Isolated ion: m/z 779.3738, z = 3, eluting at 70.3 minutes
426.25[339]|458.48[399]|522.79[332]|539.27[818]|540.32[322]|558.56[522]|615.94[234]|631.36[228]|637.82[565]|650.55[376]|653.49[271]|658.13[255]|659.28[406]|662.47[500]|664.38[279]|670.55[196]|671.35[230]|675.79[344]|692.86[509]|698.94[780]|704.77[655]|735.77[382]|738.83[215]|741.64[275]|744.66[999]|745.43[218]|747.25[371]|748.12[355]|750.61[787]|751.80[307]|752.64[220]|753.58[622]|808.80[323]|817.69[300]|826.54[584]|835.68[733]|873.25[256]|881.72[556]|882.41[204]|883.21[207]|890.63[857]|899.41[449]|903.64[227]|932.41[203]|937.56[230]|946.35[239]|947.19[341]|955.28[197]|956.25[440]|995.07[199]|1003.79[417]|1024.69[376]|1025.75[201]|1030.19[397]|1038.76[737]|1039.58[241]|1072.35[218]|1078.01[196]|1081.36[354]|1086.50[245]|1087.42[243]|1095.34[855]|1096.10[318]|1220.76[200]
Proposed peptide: QC[+47.9847]QTLQVSVADAEQRGENALK (50%)
Marked peaks: 558.56 [y10 2+], 615.94 [y11 2+], 631.36 [y6], 744.66 [y14 2+], 937.56 [b17-H2O 2+], 946.35 [b17 2+], 1003.79 [b18 2+], 1086.50 [b20-H2O 2+]

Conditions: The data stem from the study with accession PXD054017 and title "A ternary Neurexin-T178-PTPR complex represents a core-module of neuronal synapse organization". The study covers Mus musculus and Rattus norvegicus. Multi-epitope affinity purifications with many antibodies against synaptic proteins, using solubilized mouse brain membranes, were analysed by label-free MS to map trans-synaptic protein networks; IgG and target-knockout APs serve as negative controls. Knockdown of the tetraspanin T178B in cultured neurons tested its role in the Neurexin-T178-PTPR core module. Sample conditions: material: brain membrane fraction; genotype: HA-NLGN1 knock-in; treatment: affinity purification with anti-HA-NLGN1; method: Orbitrap Elite, CID top10. Enzyme: trypsin. The fragment scans are low resolution (about ±0.5 m/z).